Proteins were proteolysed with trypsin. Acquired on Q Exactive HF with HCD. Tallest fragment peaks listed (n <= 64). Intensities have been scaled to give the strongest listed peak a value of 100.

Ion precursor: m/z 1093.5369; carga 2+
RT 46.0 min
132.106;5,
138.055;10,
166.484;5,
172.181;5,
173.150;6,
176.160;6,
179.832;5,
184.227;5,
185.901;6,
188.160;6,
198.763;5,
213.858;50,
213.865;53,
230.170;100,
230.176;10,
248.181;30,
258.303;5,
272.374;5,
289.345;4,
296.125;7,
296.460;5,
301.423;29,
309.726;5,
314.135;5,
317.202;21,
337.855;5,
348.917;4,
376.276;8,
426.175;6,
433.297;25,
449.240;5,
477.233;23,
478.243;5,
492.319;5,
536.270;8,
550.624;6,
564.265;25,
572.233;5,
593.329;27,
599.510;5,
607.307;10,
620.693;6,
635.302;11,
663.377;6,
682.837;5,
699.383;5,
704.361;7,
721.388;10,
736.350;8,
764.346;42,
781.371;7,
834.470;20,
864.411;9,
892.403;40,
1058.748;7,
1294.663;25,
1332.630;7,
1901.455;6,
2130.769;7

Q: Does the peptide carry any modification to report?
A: Yes, it is modified: a TMT 6/10/11-plex tag on the N-terminus, carbamidomethylation on C2, carbamidomethylation on C13 and a TMT 6/10/11-plex tag on K15.

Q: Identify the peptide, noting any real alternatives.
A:
* [TMT6plex]-SC[Carbamidomethyl]SAEQPSEFIQC[Carbamidomethyl]GK[TMT6plex] | very high

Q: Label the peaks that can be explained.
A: 230.170 -> whole tag | 764.346 -> b5+ | 892.403 -> b6+ | 593.329 -> y3+ | 564.265 -> b3+ | 433.297 -> y2+ | 1294.663 -> y9+ | 477.233 -> b2+ | 317.202 -> b1+ | 834.470 -> y5+ | 635.302 -> b4+ | 607.307 -> a4+ | 721.388 -> y4+ | 864.411 -> a6+ | 376.276 -> y1+ | 536.270 -> a3+ | 736.350 -> a5+ | 296.125 -> internal PSE-H2O | 704.361 -> y4-NH3+ | 314.135 -> internal PSE | 449.240 -> a2+

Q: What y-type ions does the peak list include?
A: y1, y2, y3, y4, y5 and y9.

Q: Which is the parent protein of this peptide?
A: Predicted gene 14399 (Gm14399, A2ARW8), residues 68 to 82 (shared; other genes: 9).

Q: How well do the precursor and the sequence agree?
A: Referenced to the computed m/z of 1093.5347, the error is +2.0 ppm.

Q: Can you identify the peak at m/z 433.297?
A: For m/z 433.297, the assignment is y2+: the last 2 residues (GK), charge 1+.